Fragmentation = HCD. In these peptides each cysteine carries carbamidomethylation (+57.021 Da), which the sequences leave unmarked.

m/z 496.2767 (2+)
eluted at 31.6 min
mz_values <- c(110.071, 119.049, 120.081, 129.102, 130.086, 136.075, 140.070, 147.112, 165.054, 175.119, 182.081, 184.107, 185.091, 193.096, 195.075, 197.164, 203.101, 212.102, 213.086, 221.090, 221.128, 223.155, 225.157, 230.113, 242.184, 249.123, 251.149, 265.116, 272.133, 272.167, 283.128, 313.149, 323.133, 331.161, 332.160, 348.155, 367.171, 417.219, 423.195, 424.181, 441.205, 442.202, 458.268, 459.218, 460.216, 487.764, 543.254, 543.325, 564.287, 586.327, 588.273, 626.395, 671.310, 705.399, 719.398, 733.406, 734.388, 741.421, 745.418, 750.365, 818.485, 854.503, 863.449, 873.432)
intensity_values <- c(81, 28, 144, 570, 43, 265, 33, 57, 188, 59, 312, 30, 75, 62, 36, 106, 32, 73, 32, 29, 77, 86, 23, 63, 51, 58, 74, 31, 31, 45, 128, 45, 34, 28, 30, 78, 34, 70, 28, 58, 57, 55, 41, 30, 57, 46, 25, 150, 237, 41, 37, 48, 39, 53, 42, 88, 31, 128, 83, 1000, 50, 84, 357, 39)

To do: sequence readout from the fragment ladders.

The precursor sits at m/z 496.2767 with charge 2+, so the neutral mass is 990.539 Da.

y-ion ladder, read starting at the C-terminus, from H2O plus a proton (19.018):
y1 175.119: +156.101 = R
y3 417.219: +242.100 = a gap that could be N + Q
y4 564.287: +147.068 = F
y5 750.365: +186.078 = W
y6 863.449: +113.084 = L/I
Delta mass, final y ion to intact peptide (MH+): 128.10 = K

From these steps alone: KLWF<gap 242.100>R. Read L as L or I.

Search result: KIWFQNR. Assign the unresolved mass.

The gap of 242.100 is QN, calculated 242.102.
Peptide mass: 990.540 Da (calculated).

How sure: high
Fragment matches: {"175.119": "y1", "417.219": "y3", "564.287": "y4", "750.365": "y5", "863.449": "y6", "242.184": "b2", "272.133": "y2-NH3", "367.171": "y5-NH3^2+", "225.157": "b2-NH3", "487.764": "precursor-NH3^2+", "120.081": "imm F"}